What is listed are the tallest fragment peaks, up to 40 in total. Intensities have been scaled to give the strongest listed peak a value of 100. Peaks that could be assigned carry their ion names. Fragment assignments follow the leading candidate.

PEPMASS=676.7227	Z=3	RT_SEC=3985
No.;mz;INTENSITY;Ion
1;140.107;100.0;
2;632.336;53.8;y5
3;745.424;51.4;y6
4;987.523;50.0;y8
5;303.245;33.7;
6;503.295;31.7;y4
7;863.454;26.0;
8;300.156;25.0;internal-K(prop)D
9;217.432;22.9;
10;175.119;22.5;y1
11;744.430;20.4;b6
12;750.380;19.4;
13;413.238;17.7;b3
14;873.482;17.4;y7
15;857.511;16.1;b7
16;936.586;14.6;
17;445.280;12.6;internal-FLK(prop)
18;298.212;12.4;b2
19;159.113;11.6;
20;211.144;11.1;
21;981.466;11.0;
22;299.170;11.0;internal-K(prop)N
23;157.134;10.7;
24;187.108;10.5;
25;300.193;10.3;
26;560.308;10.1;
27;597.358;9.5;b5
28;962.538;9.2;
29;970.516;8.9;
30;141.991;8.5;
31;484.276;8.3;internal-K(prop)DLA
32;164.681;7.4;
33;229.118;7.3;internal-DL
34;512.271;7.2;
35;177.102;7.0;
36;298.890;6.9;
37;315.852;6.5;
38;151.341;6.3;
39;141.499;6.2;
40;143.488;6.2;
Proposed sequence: LK(prop)DLAFLK(prop)NQLESLQR, 85%
Formula: C92H154N24O27 | Precursor mass error: +2.3 ppm | Explained intensity: 50% | Backbone bonds with an ion: 11 of 15 | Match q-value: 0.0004 | Taxon: Homo sapiens | Neutral mass: 2027.146 Da

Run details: Derived from Homo sapiens. Experimental condition: run type: blank. Proteins were digested with trypsin. How were the spectra acquired? On Q Exactive HF, using HCD.